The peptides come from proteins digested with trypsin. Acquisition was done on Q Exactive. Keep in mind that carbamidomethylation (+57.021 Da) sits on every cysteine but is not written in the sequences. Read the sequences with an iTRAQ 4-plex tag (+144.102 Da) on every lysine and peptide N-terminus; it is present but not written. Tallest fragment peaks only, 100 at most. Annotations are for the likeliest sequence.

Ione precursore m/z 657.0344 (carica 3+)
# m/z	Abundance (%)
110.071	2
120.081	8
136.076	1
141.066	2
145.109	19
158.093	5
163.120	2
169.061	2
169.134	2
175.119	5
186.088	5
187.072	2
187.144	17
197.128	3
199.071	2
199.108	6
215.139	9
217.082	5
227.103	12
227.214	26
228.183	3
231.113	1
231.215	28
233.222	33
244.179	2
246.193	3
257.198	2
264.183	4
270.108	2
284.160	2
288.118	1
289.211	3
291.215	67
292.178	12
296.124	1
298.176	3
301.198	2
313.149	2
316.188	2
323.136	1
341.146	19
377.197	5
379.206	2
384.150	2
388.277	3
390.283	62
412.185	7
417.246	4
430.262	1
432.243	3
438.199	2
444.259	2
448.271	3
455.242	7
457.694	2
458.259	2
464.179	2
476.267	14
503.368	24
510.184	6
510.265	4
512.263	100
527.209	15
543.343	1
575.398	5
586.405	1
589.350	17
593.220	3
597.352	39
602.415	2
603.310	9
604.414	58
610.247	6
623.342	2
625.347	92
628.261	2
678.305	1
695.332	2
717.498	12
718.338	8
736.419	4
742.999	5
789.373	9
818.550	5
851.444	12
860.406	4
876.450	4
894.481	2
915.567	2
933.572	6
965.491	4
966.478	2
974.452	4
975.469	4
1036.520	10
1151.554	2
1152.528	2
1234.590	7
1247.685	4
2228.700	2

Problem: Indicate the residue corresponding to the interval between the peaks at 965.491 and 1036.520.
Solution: Difference 71.029, in line with alanine (A) (residue mass 71.037).

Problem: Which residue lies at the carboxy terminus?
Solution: K = lysine.

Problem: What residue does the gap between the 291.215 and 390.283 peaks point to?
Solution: A residue mass of 99.068, that of valine (V), matches the observed gap of 99.068.

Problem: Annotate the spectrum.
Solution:
291.215 y1
390.283 y2
503.368 y3
604.414 y4
717.498 y5
818.550 y6
933.572 y7
1247.685 y10
292.178 b1
455.242 b2
512.263 b3
625.347 b4
851.444 b6
965.491 b7
1036.520 b8
1151.554 b9
586.405 y4-H2O
915.567 y7-H2O
1234.590 b10-H2O
264.183 a1
597.352 a4
158.093 int(NA-CO)
186.088 int(NA)
187.072 int(AD)
187.144 int(TI-CO)
197.128 int(TI-H2O)
199.071 int(DT-H2O)
199.108 int(PE-CO)
215.139 int(TI)
217.082 int(DT)
227.103 int(PE)
270.108 int(ADT-H2O)
288.118 int(ADT)
298.176 int(TIT-H2O)
316.188 int(TIT)
323.136 int(PEN-H2O)
341.146 int(PEN)
412.185 int(PENA)
527.209 int(PENAD)
628.261 int(PENADT)
120.081 immonium F
136.076 immonium Y
145.109 intact tag

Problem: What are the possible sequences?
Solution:
#1 FYGIPENADTITLVK | confident, 99%
Another precursor seems to contribute: MTVLFTGVNAADADEIR, 3+, precursor 656.34. Ions: y1 175.119, b2 377.197, y3 417.246, b3 476.267, b4 589.350, y5 603.310, y6 718.338, b5 736.419, y7 789.373, y8 860.406, y9 974.452